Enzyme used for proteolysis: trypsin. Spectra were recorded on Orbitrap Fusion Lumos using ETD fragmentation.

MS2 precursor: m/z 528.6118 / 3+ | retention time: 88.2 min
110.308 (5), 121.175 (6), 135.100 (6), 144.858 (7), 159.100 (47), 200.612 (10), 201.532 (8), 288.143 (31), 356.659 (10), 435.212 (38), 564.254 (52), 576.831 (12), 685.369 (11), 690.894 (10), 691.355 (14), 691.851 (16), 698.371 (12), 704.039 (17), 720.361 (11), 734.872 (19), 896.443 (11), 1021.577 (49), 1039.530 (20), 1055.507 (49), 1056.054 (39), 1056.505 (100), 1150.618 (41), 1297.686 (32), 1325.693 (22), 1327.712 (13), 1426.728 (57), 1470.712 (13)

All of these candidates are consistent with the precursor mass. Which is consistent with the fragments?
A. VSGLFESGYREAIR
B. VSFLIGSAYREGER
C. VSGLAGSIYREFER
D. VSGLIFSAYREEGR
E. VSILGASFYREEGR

It is C, VSGLAGSIYREFER. The number of matched c and z ions is 4 for A, 6 for B, 11 for C, 5 for D and 5 for E.

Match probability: 0.99
Annotation: z1 (159.100), z2 (288.143), z3 (435.212), z4 (564.254), z5 (720.361), z12^2 (691.355), z13^2 (734.872), c10 (1021.577), c11 (1150.618), c12 (1297.686), c13 (1426.728), z11+H (1325.693), z12^2 iso1 (691.851)